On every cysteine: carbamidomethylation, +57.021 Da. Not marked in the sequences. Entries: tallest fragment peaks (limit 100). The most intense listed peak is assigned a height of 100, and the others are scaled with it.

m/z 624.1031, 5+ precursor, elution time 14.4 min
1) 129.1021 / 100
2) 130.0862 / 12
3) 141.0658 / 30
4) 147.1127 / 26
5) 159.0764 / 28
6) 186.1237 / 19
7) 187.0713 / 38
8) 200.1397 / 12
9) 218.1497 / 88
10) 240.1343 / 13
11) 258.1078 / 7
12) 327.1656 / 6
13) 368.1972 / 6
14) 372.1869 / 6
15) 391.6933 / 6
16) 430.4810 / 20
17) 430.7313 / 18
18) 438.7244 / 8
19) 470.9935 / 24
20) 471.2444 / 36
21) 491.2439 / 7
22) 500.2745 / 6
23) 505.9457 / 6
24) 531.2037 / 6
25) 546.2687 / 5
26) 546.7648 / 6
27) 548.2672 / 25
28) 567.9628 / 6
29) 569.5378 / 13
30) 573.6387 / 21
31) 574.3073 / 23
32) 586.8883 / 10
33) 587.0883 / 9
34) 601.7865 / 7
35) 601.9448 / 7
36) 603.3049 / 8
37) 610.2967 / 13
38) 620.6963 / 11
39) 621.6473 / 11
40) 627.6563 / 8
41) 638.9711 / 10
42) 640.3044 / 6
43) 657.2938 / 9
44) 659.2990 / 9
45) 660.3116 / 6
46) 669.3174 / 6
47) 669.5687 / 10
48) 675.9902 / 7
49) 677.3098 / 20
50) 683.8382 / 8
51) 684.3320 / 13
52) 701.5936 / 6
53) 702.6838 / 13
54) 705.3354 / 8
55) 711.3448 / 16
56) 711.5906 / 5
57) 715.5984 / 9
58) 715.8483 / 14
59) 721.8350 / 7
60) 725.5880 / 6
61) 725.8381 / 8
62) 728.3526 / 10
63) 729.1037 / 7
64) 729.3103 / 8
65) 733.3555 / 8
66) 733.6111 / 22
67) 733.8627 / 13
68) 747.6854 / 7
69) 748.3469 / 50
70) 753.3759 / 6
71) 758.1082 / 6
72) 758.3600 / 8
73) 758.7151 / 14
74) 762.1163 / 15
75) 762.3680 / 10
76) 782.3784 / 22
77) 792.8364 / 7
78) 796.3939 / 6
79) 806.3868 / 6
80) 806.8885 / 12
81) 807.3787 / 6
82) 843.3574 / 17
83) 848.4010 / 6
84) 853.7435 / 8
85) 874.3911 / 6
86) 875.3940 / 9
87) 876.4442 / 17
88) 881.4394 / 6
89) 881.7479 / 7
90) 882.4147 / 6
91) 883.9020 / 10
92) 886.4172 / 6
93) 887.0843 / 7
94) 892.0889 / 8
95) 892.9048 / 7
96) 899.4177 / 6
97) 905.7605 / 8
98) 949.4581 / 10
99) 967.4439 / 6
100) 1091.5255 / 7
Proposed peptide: ADAGKDGNNPAKN(deam)RDASTLQSQKAEGTGDAK (prob. 95%)
Formula: C124H206N42O52 | Calculated monoisotopic mass: 3115.4766 Da | Mass error: +0.8 ppm | Cleavages seen: 19 of 30 | Taxon: Homo sapiens | Precursor neutral mass: 3115.479 Da
Explained peaks:
129.1021	y1-H2O
130.0862	y1-NH3
147.1127	y1
159.0764	a2
187.0713	b2
200.1397	y2-H2O
218.1497	y2
258.1078	b3
372.1869	y4-H2O
438.7244	y9++
491.2439	y5
546.2687	y11++
548.2672	y6
586.8883	y29^5
587.0883	y29^5 isotope
601.7865	y12-NH3++
610.2967	y12++
620.6963	precursor-NH3^5
621.6473	y18+++
659.2990	y7-H2O
675.9902	b20+++
677.3098	y7
702.6838	y20+++
729.3103	b8
747.6854	b22+++
748.3469	y8
758.7151	y22+++
796.3939	y16++
843.3574	b9
853.7435	y25+++
876.4442	y9
883.9020	b18-H2O++
892.0889	y26+++
892.9048	b18++
949.4581	b19++
1091.5255	y11

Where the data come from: Sampled organism(s): Homo sapiens. Sample conditions: clinical group: histologically normal; time: fetal; material: testis; extract: basic reversed-phase peptide fractionation; method: basic reversed-phase fractionation, LTQ Orbitrap Elite; fraction: 02. The digestion used trypsin. Fragmentation technique: HCD.